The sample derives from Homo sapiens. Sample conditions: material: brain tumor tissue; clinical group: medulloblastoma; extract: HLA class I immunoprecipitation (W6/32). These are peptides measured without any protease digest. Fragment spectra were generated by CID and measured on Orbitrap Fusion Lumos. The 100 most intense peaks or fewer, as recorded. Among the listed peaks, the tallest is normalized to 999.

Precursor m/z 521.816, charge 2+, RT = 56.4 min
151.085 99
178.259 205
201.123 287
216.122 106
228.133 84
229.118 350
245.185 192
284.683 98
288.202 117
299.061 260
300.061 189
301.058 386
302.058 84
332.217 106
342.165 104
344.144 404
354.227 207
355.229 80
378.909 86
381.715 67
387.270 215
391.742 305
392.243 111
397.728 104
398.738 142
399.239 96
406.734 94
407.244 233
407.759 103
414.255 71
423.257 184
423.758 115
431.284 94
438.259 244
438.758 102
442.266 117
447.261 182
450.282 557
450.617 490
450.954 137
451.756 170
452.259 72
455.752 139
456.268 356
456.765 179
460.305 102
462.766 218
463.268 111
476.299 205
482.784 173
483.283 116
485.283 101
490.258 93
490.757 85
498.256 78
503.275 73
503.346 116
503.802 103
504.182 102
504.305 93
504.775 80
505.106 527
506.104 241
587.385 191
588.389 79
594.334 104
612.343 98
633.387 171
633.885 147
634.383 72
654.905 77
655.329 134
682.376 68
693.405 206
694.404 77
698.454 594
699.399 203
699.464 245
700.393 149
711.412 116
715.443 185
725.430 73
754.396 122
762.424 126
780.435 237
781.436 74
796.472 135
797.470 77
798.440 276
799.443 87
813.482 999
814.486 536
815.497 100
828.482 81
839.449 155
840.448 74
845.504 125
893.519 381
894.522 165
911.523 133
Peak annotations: y2 +LL at 245.185; y3 +S at 332.217; y4 +V at 431.284; y5 +R at 587.385; y6 +Q at 715.443; y7++ +V at 407.759; b2 +EV at 229.118; b5 +VQR at 612.343; b6 +V at 711.412; b7 +S at 798.440; b8 +L at 911.523; b8++ at 456.268; b5-H2O at 594.334; b6-H2O at 693.405; b7-H2O at 780.435; b8-H2O at 893.519; b8-H2O++ at 447.261; a2 at 201.123; y5 isotope at 588.389; b6-H2O isotope at 694.404; b7-H2O isotope at 781.436; b7 isotope at 799.443; b8-H2O isotope at 894.522
Peptide call: EVVQRVSLL
P(correct): 99%
Explained intensity: 23% | Bond coverage: 7 of 8 | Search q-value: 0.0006 | Neutral mass: 1041.617 Da | Order not shown by the fragments: E1-V2
Looks chimeric with: VEDPTIVRI (2+, m/z 521.30): y2 at 288.202; b3 at 344.144; y3 at 387.270; b6 at 655.329; y6 at 698.454; b7 at 754.396; y7 at 813.482